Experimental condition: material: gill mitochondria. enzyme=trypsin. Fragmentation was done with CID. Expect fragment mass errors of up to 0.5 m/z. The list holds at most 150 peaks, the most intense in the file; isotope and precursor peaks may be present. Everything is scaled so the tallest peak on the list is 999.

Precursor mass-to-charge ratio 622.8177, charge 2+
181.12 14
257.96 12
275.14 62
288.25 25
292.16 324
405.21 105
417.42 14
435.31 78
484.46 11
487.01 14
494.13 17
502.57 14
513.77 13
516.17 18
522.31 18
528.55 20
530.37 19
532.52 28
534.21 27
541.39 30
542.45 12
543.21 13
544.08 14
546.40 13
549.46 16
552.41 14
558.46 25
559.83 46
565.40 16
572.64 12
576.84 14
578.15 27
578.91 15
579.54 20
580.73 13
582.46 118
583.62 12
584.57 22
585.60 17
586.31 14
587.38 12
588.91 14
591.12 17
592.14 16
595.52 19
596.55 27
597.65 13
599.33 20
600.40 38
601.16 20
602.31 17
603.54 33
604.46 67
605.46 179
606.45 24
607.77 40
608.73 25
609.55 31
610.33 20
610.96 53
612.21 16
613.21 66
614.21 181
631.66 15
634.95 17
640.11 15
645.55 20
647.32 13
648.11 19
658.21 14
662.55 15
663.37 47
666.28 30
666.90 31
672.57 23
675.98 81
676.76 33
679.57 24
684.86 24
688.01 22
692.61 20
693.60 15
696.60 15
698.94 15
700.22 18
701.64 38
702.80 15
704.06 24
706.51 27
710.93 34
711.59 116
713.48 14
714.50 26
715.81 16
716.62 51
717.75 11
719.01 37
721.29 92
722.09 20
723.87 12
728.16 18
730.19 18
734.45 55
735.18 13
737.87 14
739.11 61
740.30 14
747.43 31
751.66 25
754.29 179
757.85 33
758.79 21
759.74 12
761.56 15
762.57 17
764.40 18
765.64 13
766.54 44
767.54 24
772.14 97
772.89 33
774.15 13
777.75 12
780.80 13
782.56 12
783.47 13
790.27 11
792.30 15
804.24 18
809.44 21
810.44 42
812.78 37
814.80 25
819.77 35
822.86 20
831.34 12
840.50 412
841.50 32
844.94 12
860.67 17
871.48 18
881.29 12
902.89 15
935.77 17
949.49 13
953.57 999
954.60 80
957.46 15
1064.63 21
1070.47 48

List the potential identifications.
#1 YQIEEFFLR (99%)

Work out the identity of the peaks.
[(275.14, "b2-NH3"), (288.25, "y2"), (292.16, "b2"), (405.21, "b3"), (435.31, "y3"), (534.21, "b4"), (582.46, "y4"), (583.62, "y4+i"), (614.21, "parent-H2O^2"), (663.37, "b5"), (711.59, "y5"), (810.44, "b6"), (840.50, "y6"), (841.50, "y6+i"), (953.57, "y7"), (954.60, "y7+i"), (1064.63, "y8-NH3"), (1070.47, "b8")]

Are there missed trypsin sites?
There are none.

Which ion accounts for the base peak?
m/z 953.57 is identified as y7, representing the last 7 residues (IEEFFLR), charge 1+.